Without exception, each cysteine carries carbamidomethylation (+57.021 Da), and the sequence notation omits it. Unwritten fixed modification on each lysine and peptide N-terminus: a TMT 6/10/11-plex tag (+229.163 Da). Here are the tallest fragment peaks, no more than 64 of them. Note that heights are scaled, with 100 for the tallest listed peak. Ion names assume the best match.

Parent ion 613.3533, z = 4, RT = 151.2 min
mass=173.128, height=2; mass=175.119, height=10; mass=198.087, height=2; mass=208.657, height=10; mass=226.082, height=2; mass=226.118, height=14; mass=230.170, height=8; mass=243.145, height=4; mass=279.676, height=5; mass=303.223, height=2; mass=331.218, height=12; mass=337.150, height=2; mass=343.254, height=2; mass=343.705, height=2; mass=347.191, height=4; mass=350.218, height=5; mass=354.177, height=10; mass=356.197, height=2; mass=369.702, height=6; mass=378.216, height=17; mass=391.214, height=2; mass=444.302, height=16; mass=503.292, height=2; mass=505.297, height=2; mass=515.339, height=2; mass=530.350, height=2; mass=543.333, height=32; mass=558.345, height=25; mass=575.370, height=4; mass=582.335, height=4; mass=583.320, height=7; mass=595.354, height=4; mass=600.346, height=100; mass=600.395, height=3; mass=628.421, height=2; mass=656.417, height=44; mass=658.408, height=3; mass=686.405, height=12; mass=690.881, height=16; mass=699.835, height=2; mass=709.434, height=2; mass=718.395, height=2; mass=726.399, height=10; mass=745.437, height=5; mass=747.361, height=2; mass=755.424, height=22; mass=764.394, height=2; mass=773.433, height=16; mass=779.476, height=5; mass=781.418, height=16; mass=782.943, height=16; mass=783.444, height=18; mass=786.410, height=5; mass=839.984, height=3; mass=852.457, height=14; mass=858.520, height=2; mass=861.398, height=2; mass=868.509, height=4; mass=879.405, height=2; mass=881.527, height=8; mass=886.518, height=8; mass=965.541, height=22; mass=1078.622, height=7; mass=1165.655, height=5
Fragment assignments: 175.119 [y1], 503.292 [y4], 600.346 [y5], 786.410 [y7], 690.881 [y12^2+], 726.399 [y13^2+], 782.943 [y14^2+], 331.218 [b1], 444.302 [b2], 558.345 [b3], 686.405 [b4], 773.433 [b5], 886.518 [b6], 868.509 [b14^2+], 243.145 [y4-H2O^2+], 582.335 [y5-H2O], 583.320 [y5-NH3], 755.424 [b5-H2O], 303.223 [a1], 530.350 [a3], 658.408 [a4], 745.437 [a5], 858.520 [a6], 595.354 [PLRLD internal], 230.170 [whole tag], 783.444 [y14^2+ isotope]
Hits:
  TINQSLLAPLRLDADPSLQR (prob. 99%)
Chemical formula: C104[13C]4H185N30[15N]O33; Theoretical neutral mass: 2449.3856 Da; Share of listed intensity explained: 55%; Cleavages seen: 13 of 19; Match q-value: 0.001; Protein match: Keratin, type II cytoskeletal 7 (KRT7, P08729); Location: 67-86; Species: Homo sapiens; Specificity: one end was not made by the enzyme; Order not fixed by the main ion series: P9-D13, S17-Q19

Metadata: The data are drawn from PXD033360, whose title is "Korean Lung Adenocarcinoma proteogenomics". Taxonomy: Homo sapiens. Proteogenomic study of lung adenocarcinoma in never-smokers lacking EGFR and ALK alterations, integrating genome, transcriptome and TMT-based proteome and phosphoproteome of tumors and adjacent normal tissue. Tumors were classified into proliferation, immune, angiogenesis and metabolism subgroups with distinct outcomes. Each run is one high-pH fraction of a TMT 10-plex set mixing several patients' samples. Digestion: trypsin. Fragmentation was carried out by HCD, with Q Exactive as the instrument.